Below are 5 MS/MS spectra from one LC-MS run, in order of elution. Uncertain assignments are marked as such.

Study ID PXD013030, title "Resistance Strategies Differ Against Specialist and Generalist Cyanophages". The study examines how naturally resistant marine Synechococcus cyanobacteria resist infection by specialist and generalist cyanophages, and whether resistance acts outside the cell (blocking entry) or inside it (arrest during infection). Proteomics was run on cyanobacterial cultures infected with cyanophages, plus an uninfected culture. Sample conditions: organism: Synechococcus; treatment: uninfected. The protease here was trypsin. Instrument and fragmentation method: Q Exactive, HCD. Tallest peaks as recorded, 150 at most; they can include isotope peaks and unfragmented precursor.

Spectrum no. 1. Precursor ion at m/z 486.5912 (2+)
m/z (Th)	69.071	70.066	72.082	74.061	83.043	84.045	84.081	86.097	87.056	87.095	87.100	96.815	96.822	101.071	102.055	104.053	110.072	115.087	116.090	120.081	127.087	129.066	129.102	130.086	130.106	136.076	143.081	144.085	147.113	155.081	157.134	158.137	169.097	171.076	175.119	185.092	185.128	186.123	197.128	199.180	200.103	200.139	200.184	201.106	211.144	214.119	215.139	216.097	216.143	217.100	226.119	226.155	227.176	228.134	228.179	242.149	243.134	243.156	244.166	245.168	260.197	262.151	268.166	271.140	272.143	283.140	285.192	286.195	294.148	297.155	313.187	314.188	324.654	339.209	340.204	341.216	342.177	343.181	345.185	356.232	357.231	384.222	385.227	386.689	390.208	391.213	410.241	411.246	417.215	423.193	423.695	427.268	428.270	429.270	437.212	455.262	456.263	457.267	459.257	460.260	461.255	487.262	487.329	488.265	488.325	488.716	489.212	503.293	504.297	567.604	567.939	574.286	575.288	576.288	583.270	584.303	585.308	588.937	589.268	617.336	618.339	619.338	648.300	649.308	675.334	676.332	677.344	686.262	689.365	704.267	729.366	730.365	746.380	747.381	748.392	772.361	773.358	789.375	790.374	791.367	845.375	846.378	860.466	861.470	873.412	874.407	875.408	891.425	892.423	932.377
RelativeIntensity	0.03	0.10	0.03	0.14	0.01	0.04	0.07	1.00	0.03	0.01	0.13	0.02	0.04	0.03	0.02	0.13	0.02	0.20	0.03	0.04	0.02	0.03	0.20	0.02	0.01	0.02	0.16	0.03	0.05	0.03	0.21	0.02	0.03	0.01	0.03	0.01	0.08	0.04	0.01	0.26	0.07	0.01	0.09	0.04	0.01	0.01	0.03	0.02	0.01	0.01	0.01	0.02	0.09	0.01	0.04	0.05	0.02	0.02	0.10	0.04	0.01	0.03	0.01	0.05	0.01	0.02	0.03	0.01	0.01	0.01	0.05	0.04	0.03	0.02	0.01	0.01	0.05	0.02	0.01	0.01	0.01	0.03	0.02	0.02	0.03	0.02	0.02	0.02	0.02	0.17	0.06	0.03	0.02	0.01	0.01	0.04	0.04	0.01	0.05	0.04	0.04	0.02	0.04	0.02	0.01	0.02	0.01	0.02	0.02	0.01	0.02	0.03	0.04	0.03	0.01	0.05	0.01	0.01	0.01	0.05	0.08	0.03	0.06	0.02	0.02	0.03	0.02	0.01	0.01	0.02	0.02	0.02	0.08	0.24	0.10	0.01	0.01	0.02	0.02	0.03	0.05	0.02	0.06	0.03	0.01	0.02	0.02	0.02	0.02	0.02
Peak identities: none made
Ranking: unassigned

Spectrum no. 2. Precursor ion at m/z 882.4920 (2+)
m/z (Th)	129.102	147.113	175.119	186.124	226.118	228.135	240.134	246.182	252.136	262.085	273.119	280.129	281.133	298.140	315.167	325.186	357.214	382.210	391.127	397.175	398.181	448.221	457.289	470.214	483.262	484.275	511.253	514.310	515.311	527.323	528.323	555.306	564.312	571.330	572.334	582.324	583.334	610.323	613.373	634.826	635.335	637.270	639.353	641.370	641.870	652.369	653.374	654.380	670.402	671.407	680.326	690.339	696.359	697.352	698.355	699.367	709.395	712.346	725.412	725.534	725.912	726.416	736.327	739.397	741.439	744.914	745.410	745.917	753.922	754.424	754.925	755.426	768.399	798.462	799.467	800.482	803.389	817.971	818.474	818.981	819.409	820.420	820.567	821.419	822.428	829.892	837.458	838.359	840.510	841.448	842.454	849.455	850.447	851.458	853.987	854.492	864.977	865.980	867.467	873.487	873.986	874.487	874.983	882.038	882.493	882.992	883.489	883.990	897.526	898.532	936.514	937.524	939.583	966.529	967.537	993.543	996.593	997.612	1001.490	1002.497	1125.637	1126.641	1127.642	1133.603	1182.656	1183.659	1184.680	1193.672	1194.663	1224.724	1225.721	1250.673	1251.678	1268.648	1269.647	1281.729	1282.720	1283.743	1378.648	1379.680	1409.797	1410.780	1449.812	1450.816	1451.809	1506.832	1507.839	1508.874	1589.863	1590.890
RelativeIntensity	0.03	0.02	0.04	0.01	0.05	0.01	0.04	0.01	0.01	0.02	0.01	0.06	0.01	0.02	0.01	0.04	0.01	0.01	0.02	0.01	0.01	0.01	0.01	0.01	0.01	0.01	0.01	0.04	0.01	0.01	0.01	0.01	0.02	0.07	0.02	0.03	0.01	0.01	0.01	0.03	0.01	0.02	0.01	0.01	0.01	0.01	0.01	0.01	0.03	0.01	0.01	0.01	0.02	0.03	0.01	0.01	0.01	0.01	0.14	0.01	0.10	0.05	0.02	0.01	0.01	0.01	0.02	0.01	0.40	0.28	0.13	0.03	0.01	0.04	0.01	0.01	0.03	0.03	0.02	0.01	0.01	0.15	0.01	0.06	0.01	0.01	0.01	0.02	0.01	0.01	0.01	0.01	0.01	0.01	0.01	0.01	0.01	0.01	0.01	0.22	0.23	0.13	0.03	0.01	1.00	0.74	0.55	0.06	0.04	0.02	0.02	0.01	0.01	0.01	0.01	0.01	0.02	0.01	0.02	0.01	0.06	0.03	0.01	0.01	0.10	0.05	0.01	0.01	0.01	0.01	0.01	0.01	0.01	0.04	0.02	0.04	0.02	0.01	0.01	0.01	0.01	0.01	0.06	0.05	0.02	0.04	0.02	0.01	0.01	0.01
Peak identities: none made
Ranking: unassigned

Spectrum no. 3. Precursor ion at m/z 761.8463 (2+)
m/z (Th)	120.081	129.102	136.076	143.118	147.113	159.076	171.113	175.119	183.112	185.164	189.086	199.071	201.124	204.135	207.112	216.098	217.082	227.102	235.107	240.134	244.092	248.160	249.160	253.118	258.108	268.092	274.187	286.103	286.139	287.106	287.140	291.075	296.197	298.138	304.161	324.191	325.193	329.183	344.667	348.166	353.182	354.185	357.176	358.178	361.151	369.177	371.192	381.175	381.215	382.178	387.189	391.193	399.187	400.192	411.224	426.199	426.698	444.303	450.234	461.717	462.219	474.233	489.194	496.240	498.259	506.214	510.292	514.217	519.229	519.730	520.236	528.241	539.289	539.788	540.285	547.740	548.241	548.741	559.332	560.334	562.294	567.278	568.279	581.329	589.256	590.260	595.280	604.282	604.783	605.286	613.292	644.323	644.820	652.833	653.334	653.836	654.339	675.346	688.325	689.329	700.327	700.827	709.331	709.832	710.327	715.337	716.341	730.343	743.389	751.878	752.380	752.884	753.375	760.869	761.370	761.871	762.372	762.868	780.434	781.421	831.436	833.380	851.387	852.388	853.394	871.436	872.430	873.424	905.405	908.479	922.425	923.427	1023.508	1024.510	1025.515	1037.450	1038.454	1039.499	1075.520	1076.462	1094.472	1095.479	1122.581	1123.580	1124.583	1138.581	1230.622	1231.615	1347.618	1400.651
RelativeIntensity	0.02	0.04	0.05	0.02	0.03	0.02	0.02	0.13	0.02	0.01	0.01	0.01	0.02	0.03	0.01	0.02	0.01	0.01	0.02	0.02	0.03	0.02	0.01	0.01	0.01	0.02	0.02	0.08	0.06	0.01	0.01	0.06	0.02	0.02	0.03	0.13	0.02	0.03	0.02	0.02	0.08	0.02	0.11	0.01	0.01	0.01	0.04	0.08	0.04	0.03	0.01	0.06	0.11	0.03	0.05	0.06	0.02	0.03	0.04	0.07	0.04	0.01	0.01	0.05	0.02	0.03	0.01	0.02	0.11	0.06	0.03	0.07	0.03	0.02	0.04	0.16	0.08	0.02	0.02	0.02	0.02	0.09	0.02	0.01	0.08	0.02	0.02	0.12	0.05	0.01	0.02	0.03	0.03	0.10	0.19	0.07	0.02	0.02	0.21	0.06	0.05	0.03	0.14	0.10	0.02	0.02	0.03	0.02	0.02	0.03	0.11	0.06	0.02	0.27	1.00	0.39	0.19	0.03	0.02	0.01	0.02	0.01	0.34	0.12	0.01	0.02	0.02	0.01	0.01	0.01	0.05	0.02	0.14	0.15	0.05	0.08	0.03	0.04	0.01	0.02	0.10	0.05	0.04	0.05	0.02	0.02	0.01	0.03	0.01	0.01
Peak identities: none made
Ranking: no reliable match

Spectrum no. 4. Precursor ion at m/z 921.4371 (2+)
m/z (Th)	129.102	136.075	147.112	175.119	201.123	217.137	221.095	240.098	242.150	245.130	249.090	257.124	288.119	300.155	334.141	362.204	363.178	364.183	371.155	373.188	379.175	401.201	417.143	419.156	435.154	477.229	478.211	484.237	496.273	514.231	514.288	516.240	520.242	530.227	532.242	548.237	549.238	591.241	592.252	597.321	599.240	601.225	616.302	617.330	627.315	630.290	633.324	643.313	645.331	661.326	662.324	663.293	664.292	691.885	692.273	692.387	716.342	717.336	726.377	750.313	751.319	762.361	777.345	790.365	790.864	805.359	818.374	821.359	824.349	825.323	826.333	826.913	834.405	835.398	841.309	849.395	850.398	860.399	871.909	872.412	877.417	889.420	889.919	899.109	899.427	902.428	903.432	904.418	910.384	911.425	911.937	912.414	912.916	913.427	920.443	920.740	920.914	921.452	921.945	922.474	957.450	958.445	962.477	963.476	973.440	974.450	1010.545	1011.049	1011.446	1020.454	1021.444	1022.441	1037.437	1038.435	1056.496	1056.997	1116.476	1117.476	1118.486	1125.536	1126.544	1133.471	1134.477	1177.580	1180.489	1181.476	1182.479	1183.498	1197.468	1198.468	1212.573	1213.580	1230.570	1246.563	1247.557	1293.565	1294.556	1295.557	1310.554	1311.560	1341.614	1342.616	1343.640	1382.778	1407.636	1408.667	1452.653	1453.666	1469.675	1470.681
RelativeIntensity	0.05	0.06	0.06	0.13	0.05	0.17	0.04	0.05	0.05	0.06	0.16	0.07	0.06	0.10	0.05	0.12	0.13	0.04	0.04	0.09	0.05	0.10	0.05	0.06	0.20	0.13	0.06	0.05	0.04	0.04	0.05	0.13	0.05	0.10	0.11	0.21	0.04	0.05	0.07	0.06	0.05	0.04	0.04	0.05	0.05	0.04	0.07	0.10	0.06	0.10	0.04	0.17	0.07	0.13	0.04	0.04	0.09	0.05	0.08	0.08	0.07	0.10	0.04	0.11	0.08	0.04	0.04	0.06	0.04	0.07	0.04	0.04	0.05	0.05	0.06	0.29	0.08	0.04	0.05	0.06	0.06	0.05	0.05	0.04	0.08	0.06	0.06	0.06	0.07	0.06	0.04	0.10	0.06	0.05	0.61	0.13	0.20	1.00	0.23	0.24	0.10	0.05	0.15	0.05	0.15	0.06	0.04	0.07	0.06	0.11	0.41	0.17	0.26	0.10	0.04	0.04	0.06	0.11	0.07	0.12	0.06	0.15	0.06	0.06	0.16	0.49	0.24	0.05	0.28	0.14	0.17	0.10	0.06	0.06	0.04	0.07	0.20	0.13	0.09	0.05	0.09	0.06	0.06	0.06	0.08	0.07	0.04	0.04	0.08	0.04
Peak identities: none made
Ranking: unidentified

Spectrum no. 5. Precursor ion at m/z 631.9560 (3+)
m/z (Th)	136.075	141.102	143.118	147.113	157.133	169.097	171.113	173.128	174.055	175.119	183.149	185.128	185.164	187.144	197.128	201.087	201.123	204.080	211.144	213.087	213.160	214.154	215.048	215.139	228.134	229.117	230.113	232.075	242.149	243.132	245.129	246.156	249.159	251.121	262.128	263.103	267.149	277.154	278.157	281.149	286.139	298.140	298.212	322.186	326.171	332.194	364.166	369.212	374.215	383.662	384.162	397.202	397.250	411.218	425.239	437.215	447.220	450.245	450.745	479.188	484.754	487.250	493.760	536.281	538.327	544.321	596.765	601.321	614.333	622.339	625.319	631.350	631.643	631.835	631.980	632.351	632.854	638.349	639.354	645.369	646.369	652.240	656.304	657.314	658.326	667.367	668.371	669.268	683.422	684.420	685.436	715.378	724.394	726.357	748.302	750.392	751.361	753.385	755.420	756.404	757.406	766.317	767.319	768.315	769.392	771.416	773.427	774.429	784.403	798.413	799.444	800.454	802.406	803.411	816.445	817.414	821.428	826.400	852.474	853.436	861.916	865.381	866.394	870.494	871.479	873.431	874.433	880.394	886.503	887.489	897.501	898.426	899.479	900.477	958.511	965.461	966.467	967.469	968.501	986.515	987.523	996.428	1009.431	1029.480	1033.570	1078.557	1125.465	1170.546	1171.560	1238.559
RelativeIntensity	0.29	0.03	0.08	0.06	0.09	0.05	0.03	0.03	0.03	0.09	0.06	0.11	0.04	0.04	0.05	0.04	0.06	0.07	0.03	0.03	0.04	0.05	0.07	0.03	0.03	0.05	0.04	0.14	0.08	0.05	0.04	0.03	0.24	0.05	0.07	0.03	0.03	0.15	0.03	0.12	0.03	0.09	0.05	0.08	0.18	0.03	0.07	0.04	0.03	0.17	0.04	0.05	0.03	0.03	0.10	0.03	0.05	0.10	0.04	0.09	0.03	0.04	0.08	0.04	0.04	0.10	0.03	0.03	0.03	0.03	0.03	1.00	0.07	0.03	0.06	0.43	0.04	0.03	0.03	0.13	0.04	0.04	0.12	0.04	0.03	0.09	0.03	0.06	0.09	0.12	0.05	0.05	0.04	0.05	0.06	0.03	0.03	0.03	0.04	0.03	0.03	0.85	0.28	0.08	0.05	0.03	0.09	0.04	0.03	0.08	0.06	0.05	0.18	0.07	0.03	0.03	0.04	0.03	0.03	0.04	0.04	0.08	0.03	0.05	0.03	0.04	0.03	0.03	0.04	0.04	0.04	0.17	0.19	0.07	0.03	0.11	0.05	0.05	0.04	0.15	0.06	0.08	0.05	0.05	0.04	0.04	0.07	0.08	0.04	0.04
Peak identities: none made
Ranking: no confident match
Several fragments fit a peptide of similar m/z: MFDPFLEELQTGIQAR/3 at m/z 632.32, with 175.12 is y1; 246.16 is y2; 374.22 is y3; 544.32 is y5; 645.37 is y6; 773.43 is y7; 880.39 is b7; 1009.43 is b8